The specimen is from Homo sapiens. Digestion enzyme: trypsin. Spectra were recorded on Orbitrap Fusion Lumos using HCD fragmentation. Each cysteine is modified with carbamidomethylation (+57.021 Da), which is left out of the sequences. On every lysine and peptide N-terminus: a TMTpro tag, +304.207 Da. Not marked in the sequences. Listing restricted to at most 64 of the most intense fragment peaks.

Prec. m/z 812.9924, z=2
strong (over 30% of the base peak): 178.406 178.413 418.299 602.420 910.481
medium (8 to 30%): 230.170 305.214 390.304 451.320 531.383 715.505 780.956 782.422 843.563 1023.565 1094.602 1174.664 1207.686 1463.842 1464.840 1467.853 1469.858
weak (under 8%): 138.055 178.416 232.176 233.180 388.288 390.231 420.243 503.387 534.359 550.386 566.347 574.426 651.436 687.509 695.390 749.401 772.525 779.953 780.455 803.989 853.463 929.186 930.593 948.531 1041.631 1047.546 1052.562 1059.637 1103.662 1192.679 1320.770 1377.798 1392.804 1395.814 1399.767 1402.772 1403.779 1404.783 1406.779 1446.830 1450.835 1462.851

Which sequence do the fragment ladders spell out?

From precursor m/z 812.9924 and charge 2+, the neutral mass comes to 1623.970 Da.

Stepping through the y ions from the C-terminus, beginning from water plus a proton (19.018):
y1 451.320: +432.302 = K(+304.21)
y2 566.347: +115.027 = D
y3 695.390: +129.043 = E
y4 782.422: +87.032 = S
y5 853.463: +71.041 = A
y6 910.481: +57.018 = G
y7 1023.565: +113.084 = L/I
y8 1094.602: +71.037 = A
y9 1207.686: +113.084 = L/I
Intact peptide (MH+) less the final y ion: 417.29 = L/I with the terminal +304.21

We read the b series from the N-terminus, starting from a proton (1.007):
b1 418.299: +417.292 = L/I with the terminal +304.21
b2 531.383: +113.084 = L/I
b3 602.420: +71.037 = A
b4 715.505: +113.085 = L/I
b5 772.525: +57.020 = G
b6 843.563: +71.038 = A
b7 930.593: +87.030 = S
b8 1059.637: +129.044 = E
b9 1174.664: +115.027 = D
Gap from the last b ion to MH+ - H2O: 432.30 = K(+304.21)

Matched peptide: ILAIGASEDK. Calculated mass: 1623.969 Da. These steps cannot tell L from I.

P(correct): 0.99
Annotated peaks: 910.481 y6 | 418.299 b1 | 602.420 b3 | 451.320 y1 | 531.383 b2 | 1207.686 y9 | 715.505 b4 | 1023.565 y7 | 1094.602 y8 | 390.304 a1 | 305.214 cleaved tag | 782.422 y4 | 1174.664 b9 | 843.563 b6 | 566.347 y2 | 695.390 y3 | 772.525 b5 | 853.463 y5 | 930.593 b7 | 1059.637 b8 | 687.509 a4 | 803.989 p-H2O^2 | 1041.631 b8-H2O | 574.426 a3 | 503.387 a2